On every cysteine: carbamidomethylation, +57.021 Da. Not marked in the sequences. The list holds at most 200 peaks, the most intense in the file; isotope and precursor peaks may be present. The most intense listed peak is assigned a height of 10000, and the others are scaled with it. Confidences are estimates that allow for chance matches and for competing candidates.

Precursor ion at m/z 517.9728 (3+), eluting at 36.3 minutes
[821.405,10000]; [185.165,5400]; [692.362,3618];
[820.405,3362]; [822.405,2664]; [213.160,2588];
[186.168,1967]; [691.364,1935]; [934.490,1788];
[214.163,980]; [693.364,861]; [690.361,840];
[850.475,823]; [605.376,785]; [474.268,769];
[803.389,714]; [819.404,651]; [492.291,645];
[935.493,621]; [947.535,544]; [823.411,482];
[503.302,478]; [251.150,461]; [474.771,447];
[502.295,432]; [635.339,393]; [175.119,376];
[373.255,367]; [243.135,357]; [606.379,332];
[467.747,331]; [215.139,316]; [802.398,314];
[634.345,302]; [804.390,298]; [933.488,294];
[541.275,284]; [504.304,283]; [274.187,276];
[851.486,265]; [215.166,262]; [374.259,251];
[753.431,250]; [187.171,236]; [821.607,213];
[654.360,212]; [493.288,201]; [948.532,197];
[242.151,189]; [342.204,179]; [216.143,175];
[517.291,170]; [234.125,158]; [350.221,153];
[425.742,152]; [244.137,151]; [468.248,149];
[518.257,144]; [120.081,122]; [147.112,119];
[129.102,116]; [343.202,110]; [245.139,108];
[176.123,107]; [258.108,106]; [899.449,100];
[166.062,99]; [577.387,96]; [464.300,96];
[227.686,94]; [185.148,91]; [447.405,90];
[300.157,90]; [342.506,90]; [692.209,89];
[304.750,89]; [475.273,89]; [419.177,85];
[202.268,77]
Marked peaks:
147.11	y(1)
541.28	y(4)
654.36	y(5)
753.43	y(6)
850.48	y(7)
425.74	y(7)^2+
947.54	y(8)
474.27	y(8)^2+
251.15	b(2)
350.22	b(3)
492.29	b(5)
605.38	b(6)
129.10	y(1)-H2O
464.30	a(5)
474.77	y(8)^2+ isotope
475.27	y(8)^2+ 2nd isotope
606.38	b(6) isotope
851.49	y(7) isotope
948.53	y(8) isotope
Top candidate: LHVAALPPVIHQEK (0.90)
Mods: none; Intensity explained: 12%; Cleavages seen: 9 of 13; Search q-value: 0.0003; Taxon: Homo sapiens

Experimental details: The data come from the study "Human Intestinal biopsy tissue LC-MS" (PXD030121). Biological source: Homo sapiens. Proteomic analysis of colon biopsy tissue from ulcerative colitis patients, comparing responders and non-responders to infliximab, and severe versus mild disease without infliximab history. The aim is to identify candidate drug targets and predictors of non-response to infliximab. The protein sample was treated with trypsin for digestion. Acquired on Orbitrap Exploris 480 with HCD.